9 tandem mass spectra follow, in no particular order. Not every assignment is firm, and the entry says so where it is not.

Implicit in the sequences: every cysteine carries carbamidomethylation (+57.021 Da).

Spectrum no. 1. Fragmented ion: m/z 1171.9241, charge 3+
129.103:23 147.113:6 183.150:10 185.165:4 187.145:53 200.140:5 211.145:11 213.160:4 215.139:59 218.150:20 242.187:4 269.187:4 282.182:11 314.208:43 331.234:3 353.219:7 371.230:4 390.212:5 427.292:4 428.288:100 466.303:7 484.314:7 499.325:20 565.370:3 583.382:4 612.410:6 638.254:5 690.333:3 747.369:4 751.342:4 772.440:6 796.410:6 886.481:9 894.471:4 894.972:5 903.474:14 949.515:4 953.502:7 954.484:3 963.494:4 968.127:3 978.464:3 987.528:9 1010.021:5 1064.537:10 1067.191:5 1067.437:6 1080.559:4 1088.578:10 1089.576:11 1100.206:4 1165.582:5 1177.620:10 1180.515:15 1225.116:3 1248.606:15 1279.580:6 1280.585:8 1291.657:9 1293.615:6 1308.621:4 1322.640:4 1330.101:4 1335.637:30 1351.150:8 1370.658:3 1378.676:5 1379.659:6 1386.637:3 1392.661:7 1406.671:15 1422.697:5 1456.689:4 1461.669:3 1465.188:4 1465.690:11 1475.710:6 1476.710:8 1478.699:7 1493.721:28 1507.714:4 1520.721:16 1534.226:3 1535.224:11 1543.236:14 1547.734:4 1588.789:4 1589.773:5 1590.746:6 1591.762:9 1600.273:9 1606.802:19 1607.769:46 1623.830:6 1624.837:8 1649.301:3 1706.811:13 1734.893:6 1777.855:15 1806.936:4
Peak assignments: none made
Sequence: none found

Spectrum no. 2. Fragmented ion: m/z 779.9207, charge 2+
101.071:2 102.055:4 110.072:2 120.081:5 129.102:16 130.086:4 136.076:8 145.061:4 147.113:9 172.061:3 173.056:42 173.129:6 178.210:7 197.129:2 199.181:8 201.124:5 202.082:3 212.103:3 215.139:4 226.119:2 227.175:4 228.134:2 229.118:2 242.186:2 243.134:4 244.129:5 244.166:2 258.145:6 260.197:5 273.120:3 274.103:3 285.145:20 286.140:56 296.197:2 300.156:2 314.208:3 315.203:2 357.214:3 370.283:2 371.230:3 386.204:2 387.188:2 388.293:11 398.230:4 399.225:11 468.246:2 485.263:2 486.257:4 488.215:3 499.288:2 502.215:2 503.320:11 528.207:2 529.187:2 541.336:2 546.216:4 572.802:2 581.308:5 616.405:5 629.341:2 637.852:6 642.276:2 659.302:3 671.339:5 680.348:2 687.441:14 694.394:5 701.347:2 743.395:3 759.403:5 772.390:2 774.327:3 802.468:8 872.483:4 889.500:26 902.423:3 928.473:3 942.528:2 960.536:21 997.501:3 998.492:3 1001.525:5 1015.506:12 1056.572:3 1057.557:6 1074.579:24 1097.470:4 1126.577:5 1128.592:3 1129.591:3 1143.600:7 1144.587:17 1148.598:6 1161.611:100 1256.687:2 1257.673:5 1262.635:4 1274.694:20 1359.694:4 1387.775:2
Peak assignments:
147.113  y1 +K
260.197  y2 +L
388.293  y3 +K
503.320  y4 +D
616.405  y5 +I
687.441  y6 +A
802.468  y7 +D
889.500  y8 +S
960.536  y9 +A
1074.579  y10 +N
1161.611  y11 +S
581.308  y11++
1274.694  y12 +I
637.852  y12++
1387.775  y13 +L
694.394  y13++
172.061  b1 +(ac)-E
285.145  b2 +L
398.230  b3 +I
485.263  b4 +S
129.102  y1-H2O
130.086  y1-NH3
242.186  y2-H2O
370.283  y3-H2O
942.528  y9-H2O
1056.572  y10-H2O
1057.557  y10-NH3
1143.600  y11-H2O
1144.587  y11-NH3
572.802  y11-NH3++
1256.687  y12-H2O
1257.673  y12-NH3
629.341  y12-NH3++
173.129  IS-CO internal
199.181  LI-CO internal
201.124  IS internal
202.082  SN internal
227.175  LI internal
229.118  ID internal
244.129  DK internal
273.120  SNA internal
274.103  ASD internal
296.197  LIS-H2O internal
300.156  DAI internal
314.208  LIS internal
357.214  IDK internal
386.204  ISNA internal
387.188  SDAI internal
102.055  Imm-E
Sequence: (ac)-ELISNASDAIDKLK (prob. 99%)

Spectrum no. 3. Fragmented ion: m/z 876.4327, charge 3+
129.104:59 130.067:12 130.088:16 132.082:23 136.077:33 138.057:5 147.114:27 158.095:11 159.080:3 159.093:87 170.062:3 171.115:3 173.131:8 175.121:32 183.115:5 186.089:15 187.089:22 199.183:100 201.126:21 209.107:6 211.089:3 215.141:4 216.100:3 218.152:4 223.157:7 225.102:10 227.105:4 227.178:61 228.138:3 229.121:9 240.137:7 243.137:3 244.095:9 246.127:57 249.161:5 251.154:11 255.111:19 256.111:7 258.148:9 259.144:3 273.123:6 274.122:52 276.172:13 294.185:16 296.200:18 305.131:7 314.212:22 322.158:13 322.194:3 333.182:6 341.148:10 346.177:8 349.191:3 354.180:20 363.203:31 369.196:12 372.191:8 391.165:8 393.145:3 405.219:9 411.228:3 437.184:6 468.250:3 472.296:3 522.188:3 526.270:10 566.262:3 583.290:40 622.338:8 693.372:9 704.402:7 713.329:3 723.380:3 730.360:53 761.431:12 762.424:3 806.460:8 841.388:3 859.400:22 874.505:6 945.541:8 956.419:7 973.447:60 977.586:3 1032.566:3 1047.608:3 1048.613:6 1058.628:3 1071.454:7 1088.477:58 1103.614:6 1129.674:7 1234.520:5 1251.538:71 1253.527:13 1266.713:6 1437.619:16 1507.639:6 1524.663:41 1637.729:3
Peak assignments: none made
Sequence: unidentified

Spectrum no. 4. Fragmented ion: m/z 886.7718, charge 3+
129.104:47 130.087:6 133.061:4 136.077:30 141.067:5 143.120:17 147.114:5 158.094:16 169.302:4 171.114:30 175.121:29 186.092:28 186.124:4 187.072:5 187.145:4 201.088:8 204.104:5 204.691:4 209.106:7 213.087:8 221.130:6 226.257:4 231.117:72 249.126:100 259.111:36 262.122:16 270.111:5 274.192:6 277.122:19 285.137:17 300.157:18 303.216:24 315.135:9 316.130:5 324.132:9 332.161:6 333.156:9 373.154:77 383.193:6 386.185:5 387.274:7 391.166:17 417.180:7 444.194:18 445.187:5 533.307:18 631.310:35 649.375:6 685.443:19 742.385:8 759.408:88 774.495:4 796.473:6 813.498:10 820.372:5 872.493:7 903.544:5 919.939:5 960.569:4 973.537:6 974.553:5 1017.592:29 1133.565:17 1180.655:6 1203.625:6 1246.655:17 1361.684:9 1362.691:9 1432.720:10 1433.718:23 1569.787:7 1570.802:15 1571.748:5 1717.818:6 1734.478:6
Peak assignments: none made
Sequence: unknown

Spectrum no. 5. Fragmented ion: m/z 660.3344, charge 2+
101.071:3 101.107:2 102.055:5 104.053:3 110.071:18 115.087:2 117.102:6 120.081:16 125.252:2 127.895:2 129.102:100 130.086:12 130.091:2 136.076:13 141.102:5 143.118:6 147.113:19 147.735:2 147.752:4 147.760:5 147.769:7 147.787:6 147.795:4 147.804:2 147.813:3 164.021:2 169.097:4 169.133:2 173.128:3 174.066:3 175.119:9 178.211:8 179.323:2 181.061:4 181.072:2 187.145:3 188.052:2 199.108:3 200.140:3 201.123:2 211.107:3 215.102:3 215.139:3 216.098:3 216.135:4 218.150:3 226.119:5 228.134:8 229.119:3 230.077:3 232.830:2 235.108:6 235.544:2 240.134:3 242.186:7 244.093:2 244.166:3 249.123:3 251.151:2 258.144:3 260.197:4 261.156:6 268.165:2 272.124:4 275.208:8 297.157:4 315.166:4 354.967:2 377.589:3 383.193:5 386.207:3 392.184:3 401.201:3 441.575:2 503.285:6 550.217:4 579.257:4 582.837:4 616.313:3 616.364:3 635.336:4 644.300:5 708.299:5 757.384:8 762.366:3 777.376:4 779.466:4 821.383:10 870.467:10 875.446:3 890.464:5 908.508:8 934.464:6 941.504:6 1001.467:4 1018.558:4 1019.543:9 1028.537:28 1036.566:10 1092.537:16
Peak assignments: none made
Sequence: unknown

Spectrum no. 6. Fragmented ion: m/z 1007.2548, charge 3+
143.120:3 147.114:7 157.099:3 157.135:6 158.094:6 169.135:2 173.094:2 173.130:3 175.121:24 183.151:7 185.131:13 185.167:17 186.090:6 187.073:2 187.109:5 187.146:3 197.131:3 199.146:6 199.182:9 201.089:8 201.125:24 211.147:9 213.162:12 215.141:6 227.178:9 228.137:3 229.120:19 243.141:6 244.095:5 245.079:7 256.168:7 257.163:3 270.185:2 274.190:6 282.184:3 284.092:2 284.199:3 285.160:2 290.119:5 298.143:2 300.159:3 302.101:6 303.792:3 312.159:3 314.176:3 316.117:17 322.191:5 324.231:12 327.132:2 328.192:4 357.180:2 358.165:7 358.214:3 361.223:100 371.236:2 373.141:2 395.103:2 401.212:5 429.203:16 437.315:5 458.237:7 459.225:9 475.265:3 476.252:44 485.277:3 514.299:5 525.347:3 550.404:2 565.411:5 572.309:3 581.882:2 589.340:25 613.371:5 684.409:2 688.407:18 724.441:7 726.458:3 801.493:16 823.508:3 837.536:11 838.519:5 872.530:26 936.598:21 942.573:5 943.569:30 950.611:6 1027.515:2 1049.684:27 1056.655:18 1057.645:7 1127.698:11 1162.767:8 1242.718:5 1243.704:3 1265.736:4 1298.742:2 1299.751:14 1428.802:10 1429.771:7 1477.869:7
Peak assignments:
175.121  y1 +R
274.190  y2 +V
361.223  y3 +S
476.252  y4 +N(deam)
589.340  y5 +L
688.407  y6 +V
801.493  y7 +L
872.530  y8 +A
943.569  y9 +A
1056.655  y10 +L
1127.698  y11 +A
1242.718  y12 +D
1299.751  y13 +G
213.162  b2 +VL
270.185  b3 +G
371.236  b4 +T
485.277  b5 +N
613.371  b6 +K
823.508  b8 +PL
936.598  b9 +L
1049.684  b10 +I
525.347  b10++
1162.767  b11 +I
581.882  b11++
1477.869  b14 +AED
158.094  y1-NH3
257.163  y2-NH3
458.237  y4-H2O
459.225  y4-NH3
572.309  y5-NH3
185.167  a2
157.135  IA-CO internal
173.094  AE-CO internal
183.151  PL-CO internal
185.131  IA internal
187.073  EG internal
187.109  SV internal
199.182  LL-CO internal
201.089  AE internal
201.125  DI-CO internal
211.147  PL internal
215.141  IE-CO internal
227.178  LL internal
229.120  DI internal
243.141  IE internal
244.095  GDA internal
245.079  ED internal
256.168  ALA internal
284.092  EGD-H2O internal
284.199  ALV internal
300.159  IEG internal
302.101  EGD internal
314.176  IAE internal
316.117  AED internal
324.231  PLL internal
328.192  VLN(deam) internal
357.180  GDAL internal
358.165  EDI internal
373.141  EGDA internal
429.203  IAED internal
437.315  PLLI internal
550.404  PLLII internal
1057.645  y10 M+1
1243.704  y12 M+1
Sequence: VLGTNKPLLIIAEDIEGDALAALVLN(deam)SVR as its M+1 isotope (prob. 99%)

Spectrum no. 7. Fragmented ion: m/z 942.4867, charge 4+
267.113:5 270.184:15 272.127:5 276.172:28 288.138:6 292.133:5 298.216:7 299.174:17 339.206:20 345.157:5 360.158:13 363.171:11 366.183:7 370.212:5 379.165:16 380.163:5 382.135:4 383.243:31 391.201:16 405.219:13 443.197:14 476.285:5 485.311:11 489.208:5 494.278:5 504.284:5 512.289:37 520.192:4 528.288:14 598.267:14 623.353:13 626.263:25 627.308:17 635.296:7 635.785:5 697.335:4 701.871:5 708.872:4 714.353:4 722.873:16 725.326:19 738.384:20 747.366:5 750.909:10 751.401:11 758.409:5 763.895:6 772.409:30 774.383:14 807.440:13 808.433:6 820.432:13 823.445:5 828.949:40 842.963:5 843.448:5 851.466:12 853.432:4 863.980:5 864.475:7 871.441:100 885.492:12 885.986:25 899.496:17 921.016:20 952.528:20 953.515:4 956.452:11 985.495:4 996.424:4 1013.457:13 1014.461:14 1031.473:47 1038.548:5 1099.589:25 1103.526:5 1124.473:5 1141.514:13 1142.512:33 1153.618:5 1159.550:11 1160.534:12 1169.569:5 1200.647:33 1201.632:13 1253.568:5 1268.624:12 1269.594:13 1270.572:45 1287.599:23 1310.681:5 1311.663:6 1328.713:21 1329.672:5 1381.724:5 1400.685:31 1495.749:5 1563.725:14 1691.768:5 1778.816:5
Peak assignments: none made
Sequence: no reliable match

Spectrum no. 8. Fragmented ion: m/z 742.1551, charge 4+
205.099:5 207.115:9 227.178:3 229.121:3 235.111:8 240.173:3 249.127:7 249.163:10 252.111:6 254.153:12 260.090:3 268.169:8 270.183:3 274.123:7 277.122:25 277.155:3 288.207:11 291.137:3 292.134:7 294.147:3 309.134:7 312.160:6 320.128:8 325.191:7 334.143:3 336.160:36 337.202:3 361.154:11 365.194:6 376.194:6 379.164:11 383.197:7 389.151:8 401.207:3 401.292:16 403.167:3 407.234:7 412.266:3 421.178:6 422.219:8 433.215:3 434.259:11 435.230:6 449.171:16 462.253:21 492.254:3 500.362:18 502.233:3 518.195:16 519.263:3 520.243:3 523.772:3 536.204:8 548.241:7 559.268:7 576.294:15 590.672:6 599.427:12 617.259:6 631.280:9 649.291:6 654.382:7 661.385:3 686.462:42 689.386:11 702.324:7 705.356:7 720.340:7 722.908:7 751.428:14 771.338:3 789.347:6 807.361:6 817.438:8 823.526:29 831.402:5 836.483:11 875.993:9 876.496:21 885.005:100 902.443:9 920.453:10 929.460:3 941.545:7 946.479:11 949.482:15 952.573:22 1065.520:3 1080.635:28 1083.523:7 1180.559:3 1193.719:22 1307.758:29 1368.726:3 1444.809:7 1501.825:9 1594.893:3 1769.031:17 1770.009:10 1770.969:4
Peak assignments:
288.207  y2 +IR
401.292  y3 +L
500.362  y4 +V
599.427  y5 +V
686.462  y6 +S
823.526  y7 +H
412.266  y7++
952.573  y8 +E
1080.635  y9 +Q
1193.719  y10 +L
1307.758  y11 +N
654.382  y11++
1444.809  y12 +H
722.908  y12++
1501.825  y13 +G
751.428  y13++
836.483  y15++ +GI
1769.031  y16 +P
885.005  y16++
941.545  y17++ +I
520.243  b5
649.291  b6 +E
920.453  b9 +VTA
1083.523  b10 +Y
875.993  y16-H2O++
876.496  y16-NH3++
502.233  b5-H2O
631.280  b6-H2O
831.402  b8-H2O
902.443  b9-H2O
1065.520  b10-H2O
492.254  a5
205.099  GF internal
207.115  AY-CO internal
227.178  LI internal
229.121  EV internal
235.111  AY internal
249.127  FE-CO internal
249.163  YI-CO internal
252.111  HN internal
260.090  SN(deam)G internal
268.169  IPG internal
277.122  FE internal
277.155  YI internal
309.134  GHN internal
320.128  N(deam)GF internal
325.191  PGIG internal
334.143  GFE internal
336.160  TAY internal
365.194  HNL internal
376.194  FEV internal
401.207  EVTA internal
422.219  IGHN internal
433.215  GFEV internal
435.230  VTAY internal
449.171  N(deam)GFE internal
462.253  PGIGH internal
576.294  PGIGHN internal
1770.009  y16 M+1
Sequence: LSN(deam)GFEVTAYIPGIGHNLQEHSVVLIR as its M+1 isotope (prob. 99%)

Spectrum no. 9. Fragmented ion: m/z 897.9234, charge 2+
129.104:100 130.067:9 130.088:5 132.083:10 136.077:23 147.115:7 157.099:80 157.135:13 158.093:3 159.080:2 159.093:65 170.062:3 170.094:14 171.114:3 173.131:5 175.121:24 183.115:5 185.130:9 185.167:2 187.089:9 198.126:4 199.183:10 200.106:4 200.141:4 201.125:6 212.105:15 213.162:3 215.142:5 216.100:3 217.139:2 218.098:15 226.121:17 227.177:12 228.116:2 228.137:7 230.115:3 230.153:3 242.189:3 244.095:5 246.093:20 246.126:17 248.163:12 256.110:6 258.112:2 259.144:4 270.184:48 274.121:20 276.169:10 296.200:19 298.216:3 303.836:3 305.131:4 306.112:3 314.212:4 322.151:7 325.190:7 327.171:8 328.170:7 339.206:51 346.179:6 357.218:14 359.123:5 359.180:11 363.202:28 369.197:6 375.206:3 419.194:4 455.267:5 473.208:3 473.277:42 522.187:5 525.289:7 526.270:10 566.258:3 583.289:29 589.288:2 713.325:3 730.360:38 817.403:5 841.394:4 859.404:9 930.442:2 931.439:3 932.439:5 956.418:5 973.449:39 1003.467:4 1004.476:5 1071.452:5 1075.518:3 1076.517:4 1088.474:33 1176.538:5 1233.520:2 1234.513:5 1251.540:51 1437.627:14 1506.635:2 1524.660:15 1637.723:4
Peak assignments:
175.121  y1 +R
276.169  y2 +T
363.202  y3 +S
526.270  y4 +Y
583.289  y5 +G
730.360  y6 +F
859.404  y7 +E
973.449  y8 +N
1088.474  y9 +D
1251.540  y10 +Y
1437.627  y11 +W
1524.660  y12 +S
158.093  y1-NH3
259.144  y2-NH3
346.179  y3-NH3
566.258  y5-NH3
841.394  y7-H2O
956.418  y8-NH3
1071.452  y9-NH3
1233.520  y10-H2O
1234.513  y10-NH3
1506.635  y12-H2O
359.123  DNE internal
522.187  YDNE internal
136.077  Imm-Y
159.093  Imm-W
Sequence: (ac)-ILSWYDNEFGYSTR as its M+2 isotope (prob. 99%)

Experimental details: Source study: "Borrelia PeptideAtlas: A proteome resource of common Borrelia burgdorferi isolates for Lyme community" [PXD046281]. The material is from Borreliella burgdorferi.